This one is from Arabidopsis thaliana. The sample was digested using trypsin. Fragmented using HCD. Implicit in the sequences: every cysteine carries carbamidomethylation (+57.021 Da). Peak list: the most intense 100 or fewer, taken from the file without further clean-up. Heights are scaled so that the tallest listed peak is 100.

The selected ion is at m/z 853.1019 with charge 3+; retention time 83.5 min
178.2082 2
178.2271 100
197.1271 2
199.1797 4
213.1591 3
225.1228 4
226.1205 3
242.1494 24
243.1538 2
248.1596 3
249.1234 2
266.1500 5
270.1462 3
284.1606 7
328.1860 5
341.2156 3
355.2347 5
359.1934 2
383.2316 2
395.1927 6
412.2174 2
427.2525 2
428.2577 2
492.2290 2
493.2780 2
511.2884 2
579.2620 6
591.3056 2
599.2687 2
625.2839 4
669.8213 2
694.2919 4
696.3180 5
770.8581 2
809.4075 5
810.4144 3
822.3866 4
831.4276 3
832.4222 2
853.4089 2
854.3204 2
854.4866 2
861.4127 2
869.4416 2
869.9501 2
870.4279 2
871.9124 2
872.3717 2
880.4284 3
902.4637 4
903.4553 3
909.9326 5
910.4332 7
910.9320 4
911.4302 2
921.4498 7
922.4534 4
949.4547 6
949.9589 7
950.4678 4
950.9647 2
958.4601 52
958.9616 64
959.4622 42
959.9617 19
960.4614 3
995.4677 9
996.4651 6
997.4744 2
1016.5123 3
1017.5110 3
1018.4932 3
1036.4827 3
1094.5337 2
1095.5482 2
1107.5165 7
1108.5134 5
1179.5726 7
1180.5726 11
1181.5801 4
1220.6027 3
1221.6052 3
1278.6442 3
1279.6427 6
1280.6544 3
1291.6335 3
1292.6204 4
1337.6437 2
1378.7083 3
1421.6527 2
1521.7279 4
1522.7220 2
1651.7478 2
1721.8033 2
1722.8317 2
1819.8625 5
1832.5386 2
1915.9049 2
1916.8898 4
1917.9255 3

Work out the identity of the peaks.
y18++ isotope 958.96, y18++ 958.46, y18++ 2nd isotope 959.46, b2 242.15, y18++ 3rd isotope 959.96, y17++ isotope 910.43, y18-NH3++ 949.96, y8 921.45, y10 1107.52, internal-PPAE 395.19, y5 579.26, y18-H2O++ 949.45, internal-PPA 266.15, b3 355.23, y10 isotope 1108.51, y17++ 909.93, internal-PPAETE 625.28, y7 822.39, y17++ 2nd isotope 910.93, y14 1521.73, y18-NH3++ isotope 950.47, b2-NH3 225.12, y6 694.29, y8 isotope 922.45, y9 1036.48, y11 1220.60, y2 248.16, y12 1291.63, y11 isotope 1221.61, y8-H2O 903.46, y14 isotope 1522.72, y16++ 861.41, b2 isotope 243.15, y16 1721.80, y4 492.23, y17++ 3rd isotope 911.43, y18-NH3++ 2nd isotope 950.96, y18 1915.90, y3-H2O 359.19, internal-PAETEA 599.27

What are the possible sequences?
IQLSTVPPAETEAIADVKDSDETK
Est. probability: 99%
Not ruled out: none